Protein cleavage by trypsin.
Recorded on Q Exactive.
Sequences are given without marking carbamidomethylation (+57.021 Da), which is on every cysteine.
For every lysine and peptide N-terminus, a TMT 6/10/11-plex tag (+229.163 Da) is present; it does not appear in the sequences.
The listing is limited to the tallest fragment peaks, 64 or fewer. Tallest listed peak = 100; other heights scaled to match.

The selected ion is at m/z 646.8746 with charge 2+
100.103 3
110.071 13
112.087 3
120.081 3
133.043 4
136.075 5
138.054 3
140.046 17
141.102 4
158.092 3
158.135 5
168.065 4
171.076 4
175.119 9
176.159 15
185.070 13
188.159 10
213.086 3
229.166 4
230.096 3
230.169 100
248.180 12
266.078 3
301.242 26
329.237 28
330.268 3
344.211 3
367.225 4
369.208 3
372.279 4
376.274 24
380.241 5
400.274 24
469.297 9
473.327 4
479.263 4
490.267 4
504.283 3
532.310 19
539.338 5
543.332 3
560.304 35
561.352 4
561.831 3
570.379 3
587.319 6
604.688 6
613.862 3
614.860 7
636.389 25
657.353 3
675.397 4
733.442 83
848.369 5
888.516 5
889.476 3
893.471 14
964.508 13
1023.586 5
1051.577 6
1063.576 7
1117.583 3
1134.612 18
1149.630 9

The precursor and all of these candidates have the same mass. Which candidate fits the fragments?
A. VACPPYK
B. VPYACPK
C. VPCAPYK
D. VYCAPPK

Candidate A, VACPPYK. The b and y ion matches total 11 for A, 4 for B, 6 for C and 5 for D.

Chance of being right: 0.99
Peak labels:
133.043 imm(C(cam))
136.075 imm(Y)
230.169 whole tag
301.242 a(1)
329.237 b(1)
367.225 y(4)++
372.279 a(2)
376.274 y(1)
400.274 b(2)
532.310 a(3)
539.338 y(2)
560.304 b(3)
636.389 y(3)
657.353 b(4)
733.442 y(4)
893.471 y(5)
964.508 y(6)